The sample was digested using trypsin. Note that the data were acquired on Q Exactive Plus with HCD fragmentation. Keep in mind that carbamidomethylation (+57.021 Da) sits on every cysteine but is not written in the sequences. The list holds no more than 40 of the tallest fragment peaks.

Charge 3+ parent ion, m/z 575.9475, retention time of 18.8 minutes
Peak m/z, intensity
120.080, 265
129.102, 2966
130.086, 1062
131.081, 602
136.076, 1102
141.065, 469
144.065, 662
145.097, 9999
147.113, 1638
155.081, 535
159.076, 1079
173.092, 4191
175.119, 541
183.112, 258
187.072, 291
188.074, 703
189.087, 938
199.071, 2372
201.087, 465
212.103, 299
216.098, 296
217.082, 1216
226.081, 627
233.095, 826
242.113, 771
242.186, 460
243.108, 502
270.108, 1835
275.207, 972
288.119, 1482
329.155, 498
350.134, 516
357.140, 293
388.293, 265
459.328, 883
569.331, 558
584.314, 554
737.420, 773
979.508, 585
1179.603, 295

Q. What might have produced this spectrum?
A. TADTASAENQYDALKK
Probability: 99%

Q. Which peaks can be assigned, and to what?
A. 147.113: y1, 275.207: y2, 388.293: y3, 459.328: y4, 737.420: y6, 1179.603: y10, 173.092: b2, 288.119: b3, 129.102: y1-H2O, 130.086: y1-NH3, 155.081: b2-H2O, 270.108: b3-H2O, 145.097: a2, 131.081: int AS-CO, 141.065: int AS-H2O, 159.076: int AS, 187.072: int AD, 189.087: int DT-CO, 199.071: int DT-H2O, 201.087: int AE, 217.082: int DT, 242.186: int LK, 243.108: int NQ, 350.134: int YDA, 136.076: immonium Y

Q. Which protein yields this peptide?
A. Chaperone protein ClpB (clpB, A0A9W6GSE5, Methylocystis echinoides), residues 150 to 165.

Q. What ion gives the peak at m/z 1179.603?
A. The peak at m/z 1179.603 is assigned to y10, which represents the last 10 residues (AENQYDALKK), charge 1+.

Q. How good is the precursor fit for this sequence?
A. The error is -0.6 ppm, given a calculated m/z of 575.9478.